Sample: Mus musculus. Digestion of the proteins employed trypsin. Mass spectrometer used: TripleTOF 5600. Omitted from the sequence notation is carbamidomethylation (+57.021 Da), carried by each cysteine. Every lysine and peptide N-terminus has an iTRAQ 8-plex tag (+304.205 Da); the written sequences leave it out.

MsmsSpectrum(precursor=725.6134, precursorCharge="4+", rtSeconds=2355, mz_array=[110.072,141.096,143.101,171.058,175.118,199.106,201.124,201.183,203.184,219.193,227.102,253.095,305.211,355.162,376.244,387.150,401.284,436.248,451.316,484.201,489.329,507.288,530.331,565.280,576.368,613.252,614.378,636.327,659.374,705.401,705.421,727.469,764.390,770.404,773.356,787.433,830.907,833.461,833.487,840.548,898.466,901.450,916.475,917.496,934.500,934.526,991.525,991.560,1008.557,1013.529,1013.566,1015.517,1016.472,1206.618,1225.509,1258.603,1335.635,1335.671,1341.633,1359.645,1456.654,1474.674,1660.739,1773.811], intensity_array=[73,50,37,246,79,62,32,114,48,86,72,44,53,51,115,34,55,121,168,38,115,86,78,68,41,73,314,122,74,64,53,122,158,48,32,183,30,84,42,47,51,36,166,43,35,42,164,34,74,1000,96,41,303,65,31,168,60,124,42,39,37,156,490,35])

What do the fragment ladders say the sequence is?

A neutral mass of 2898.424 Da follows from the precursor at m/z 725.6134 with charge 4+.

Reading the y ions from the C-terminus, with water plus a proton (19.018) as the start:
y1 175.118: +156.100 = R
y3 401.284: +226.166 = a gap consistent with L/I + L/I
y4 530.331: +129.047 = E
y5 659.374: +129.043 = E
y6 787.433: +128.059 = Q
y7 916.475: +129.042 = E
y8 1013.529: +97.054 = P
From the final y ion to the full peptide (MH+): 1885.90 = a gap, not read here

b ladder, starting at 1.007 for a proton, read from the N-terminus:
b1 436.248: +435.241 = M with the terminal +304.21
b2 507.288: +71.040 = A
b3 636.327: +129.039 = E
b4 764.390: +128.063 = Q
b5 901.450: +137.060 = H
b6 1016.472: +115.022 = D
b8 1258.603: +242.131 = possibly E + L/I (order not shown)
b9 1359.645: +101.042 = T
b10 1474.674: +115.029 = D
b ion 1660.739: +186.065 = possibly W, or A + D, or E + G (order not shown)
b ion 1773.811: +113.072 = L/I

Joining the ladders at b 1773.811 and y 1013.529: 113.10 = L/I

Together the steps give MAEQHD[gap 242.131]TD[gap 186.065]LLPEQEE[gap 226.166]R, with each open stretch written as its mass. L stands for leucine or isoleucine, which have the same mass.

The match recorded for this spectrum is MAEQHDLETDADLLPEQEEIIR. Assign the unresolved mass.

- LE: calculated 242.127, observed 242.131
- AD: calculated 186.064, observed 186.065
- II: calculated 226.168, observed 226.166
Peptide mass: 2898.422 Da (calculated).

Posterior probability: 99%
Assigned peaks: 110.072 [imm(H)], 175.118 [y1], 199.106 [int(PE-CO)], 227.102 [int(PE)], 305.211 [intact tag], 355.162 [int(PEQ)], 387.150 [int(EQE)], 401.284 [y3], 436.248 [b1], 484.201 [int(PEQE)], 507.288 [b2], 530.331 [y4], 565.280 [b7++], 636.327 [b3], 659.374 [y5], 764.390 [b4], 770.404 [y6-NH3], 773.356 [b11++], 787.433 [y6], 898.466 [y7-H2O], 901.450 [b5], 916.475 [y7], 1013.529 [y8], 1016.472 [b6], 1258.603 [b8], 1341.633 [b9-H2O], 1359.645 [b9], 1456.654 [b10-H2O], 1474.674 [b10], 1660.739 [b12], 1773.811 [b13]